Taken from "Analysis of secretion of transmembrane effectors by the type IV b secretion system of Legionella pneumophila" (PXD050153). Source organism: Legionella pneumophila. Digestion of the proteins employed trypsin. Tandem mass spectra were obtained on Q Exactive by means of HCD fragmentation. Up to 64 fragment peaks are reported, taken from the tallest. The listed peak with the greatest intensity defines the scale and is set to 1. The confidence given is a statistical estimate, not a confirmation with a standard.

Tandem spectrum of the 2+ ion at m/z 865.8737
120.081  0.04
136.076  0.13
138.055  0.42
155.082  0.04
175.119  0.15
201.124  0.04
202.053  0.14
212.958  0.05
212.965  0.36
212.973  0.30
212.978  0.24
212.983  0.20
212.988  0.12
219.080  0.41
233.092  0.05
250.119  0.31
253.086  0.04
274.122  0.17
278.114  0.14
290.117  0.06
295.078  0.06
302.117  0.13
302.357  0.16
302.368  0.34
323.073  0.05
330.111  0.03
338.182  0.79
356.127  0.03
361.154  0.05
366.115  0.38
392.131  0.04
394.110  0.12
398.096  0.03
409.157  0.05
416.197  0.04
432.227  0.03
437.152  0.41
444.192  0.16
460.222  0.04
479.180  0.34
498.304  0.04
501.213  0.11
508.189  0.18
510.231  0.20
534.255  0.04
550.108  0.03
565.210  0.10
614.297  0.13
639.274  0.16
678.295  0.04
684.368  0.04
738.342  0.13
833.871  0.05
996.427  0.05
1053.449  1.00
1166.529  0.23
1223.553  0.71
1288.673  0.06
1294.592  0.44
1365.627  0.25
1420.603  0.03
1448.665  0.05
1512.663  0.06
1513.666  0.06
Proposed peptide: AM[Oxidation]M[Oxidation]AAGLGEEVEGDYR, probability 99%
Calculated monoisotopic mass: 1729.7287 Da | Matched intensity: 62% | Backbone bonds with an ion: 12 of 15 | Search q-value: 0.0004 | Protein match: Type 4 coupling protein DotL (dotL, Q5ZYC6) | Position in protein: 404-419 | Neutral mass: 1729.733 Da | Residues whose order the peaks leave open: A1-M2, G13-D14
Fragment annotation: 136.08: Imm-Y; 155.08: b2-CH4SO; 175.12: y1; 219.08: b2; 290.12: internal M[Oxidation]AA; 295.08: internal M[Oxidation]M[Oxidation]; 302.12: b3-CH4SO; 338.18: y2; 366.12: b3; 409.16: a4; 437.15: b4; 444.19: b5-CH4SO; 501.21: b6-CH4SO; 508.19: b5; 510.23: y4; 565.21: b6; 614.30: b7-CH4SO; 639.27: y5; 678.30: b7; 738.34: y6; 833.87: p-CH4SO++; 996.43: y8; 1053.45: y9; 1166.53: y10; 1223.55: y11; 1294.59: y12; 1365.63: y13; 1448.67: y14-CH4SO; 1512.66: y14; 1513.67: y14 isotope